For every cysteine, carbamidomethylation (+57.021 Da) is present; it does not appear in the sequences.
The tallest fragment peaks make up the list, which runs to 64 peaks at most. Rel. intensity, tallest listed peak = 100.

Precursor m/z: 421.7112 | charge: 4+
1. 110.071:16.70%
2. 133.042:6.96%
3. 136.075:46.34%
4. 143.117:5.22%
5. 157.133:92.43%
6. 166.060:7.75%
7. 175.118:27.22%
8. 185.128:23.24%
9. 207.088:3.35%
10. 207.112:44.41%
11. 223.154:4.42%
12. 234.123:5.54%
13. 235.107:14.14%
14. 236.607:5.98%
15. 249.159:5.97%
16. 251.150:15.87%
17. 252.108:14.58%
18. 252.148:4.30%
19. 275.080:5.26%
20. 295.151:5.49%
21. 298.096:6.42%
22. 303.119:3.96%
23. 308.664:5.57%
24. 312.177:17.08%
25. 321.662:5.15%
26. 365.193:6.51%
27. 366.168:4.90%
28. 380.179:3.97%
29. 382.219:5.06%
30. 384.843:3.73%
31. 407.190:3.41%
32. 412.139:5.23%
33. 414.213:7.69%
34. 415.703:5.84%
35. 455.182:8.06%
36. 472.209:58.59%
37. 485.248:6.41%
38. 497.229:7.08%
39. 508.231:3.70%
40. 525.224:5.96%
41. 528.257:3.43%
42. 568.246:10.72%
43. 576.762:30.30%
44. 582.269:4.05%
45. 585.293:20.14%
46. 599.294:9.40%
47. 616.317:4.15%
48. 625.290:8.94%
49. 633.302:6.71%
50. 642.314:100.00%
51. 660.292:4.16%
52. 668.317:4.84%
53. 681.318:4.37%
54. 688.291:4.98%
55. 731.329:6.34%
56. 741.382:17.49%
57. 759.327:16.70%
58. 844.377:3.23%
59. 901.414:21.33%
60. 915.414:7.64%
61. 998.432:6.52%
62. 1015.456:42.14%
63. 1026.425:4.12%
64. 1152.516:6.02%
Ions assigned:
642.314,y5+
157.133,a2+
472.209,y3+
136.075,immonium Y
207.112,internal AY-CO
1015.456,y8+
576.762,y9++
175.118,y1+
185.128,b2+
901.414,y7+
585.293,y4+
741.382,y6+
312.177,y2+
110.071,immonium H
251.150,internal IH
252.108,internal HN
235.107,internal AY
568.246,y9-NH3++
625.290,y5-NH3+
455.182,y3-NH3+
414.213,internal YIH
133.042,immonium C(cam)
633.302,y10++
998.432,y8-NH3+
365.193,internal IHN
298.096,internal CH
485.248,internal AYIH
1152.516,y9+
236.607,y3++
525.224,internal IHNC
295.151,y2-NH3+
275.080,internal NC
412.139,internal HNC
321.662,y5++
223.154,internal IH-CO
384.843,y9+++
508.231,y8++
528.257,internal YIHN
Assignment: ALAYIHNCVGICHR - almost certain, 99%
Elemental formula: C72H114N24O19S2; Theoretical neutral mass: 1682.8134 Da; Error: +1.4 ppm; Backbone bonds with an ion: 11 of 13; Species: Oryza sativa

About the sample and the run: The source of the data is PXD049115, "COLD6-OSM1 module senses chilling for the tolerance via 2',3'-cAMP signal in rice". The material is from Oryza sativa. The sample: material: seedling; genotype: COLD6ind-GFP transgenic; treatment: chilling 4 °C; time: 1 h chilling, three-leaf stage; extract: anti-GFP co-immunoprecipitation. Proteins were proteolysed with trypsin. The instrument in this experiment was Orbitrap Fusion Lumos; ions were fragmented by HCD.